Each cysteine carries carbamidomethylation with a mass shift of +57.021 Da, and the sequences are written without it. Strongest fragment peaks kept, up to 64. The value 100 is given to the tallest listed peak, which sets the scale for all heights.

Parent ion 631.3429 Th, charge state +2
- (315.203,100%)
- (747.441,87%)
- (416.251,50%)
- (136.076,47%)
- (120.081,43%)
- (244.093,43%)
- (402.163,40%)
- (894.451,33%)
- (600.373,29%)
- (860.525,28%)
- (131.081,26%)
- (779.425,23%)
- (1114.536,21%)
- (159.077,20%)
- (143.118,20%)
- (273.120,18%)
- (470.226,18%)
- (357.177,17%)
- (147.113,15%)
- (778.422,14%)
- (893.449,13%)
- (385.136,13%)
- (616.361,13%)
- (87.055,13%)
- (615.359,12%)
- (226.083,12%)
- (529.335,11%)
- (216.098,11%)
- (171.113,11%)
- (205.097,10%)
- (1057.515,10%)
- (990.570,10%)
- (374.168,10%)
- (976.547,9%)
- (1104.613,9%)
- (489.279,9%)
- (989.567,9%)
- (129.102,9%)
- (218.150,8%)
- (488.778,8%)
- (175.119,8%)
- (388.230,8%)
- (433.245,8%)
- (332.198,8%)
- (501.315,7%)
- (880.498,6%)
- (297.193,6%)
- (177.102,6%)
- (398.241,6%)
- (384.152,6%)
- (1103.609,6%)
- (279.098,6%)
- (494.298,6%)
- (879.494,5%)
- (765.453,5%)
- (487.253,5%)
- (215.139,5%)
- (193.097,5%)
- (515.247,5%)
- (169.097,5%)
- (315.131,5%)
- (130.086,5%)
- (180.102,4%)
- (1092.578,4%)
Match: SANEIFAITPAK [secure, 99%]
Modified residues: none; Elemental formula: C57H92N14O18; Cleavages seen: 10 of 11; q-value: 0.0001; Precursor neutral mass: 1260.671 Da; Order not shown by the fragments: S1-A2
Fragment assignments:
- (315.203,100%) = y_3
- (747.441,87%) = y_7
- (416.251,50%) = y_4
- (136.076,47%) = none
- (120.081,43%) = Imm-F
- (244.093,43%) = int. NE
- (402.163,40%) = b_4
- (894.451,33%) = none
- (600.373,29%) = y_6
- (860.525,28%) = y_8
- (131.081,26%) = a_2
- (779.425,23%) = none
- (1114.536,21%) = none
- (159.077,20%) = b_2
- (143.118,20%) = none
- (273.120,18%) = b_3
- (470.226,18%) = none
- (357.177,17%) = int. NEI
- (147.113,15%) = y_1
- (778.422,14%) = none
- (893.449,13%) = none
- (385.136,13%) = b_4-NH3
- (616.361,13%) = none
- (87.055,13%) = Imm-N
- (615.359,12%) = none
- (226.083,12%) = int. NE-H2O
- (529.335,11%) = y_5
- (216.098,11%) = int. NE-CO
- (171.113,11%) = none
- (205.097,10%) = none
- (1057.515,10%) = none
- (990.570,10%) = y_9 iso1
- (374.168,10%) = a_4
- (976.547,9%) = none
- (1104.613,9%) = none
- (489.279,9%) = none
- (989.567,9%) = y_9
- (129.102,9%) = y_1-H2O
- (218.150,8%) = y_2
- (488.778,8%) = none
- (175.119,8%) = none
- (388.230,8%) = none
- (433.245,8%) = int. FAIT
- (332.198,8%) = int. IFA
- (501.315,7%) = none
- (880.498,6%) = none
- (297.193,6%) = y_3-H2O
- (177.102,6%) = none
- (398.241,6%) = y_4-H2O
- (384.152,6%) = b_4-H2O
- (1103.609,6%) = y_10
- (279.098,6%) = none
- (494.298,6%) = none
- (879.494,5%) = none
- (765.453,5%) = none
- (487.253,5%) = a_5
- (215.139,5%) = int. IT
- (193.097,5%) = none
- (515.247,5%) = b_5
- (169.097,5%) = int. PA
- (315.131,5%) = int. ANE
- (130.086,5%) = y_1-NH3
- (180.102,4%) = none
- (1092.578,4%) = none
Likely also present: FGYDYNLNVR [z=2] - 175.12 -> y_1; 205.10 -> b_2; 388.23 -> y_3; 501.32 -> y_4; 615.36 -> y_5; 778.42 -> y_6; 893.45 -> y_7

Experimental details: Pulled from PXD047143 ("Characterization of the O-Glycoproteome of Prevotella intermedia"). The biological source of the sample is Prevotella intermedia ATCC 25611 = DSM 20706. Sample details: strain: ATCC 25611. Cleaved with trypsin. Measured on Orbitrap Fusion Lumos.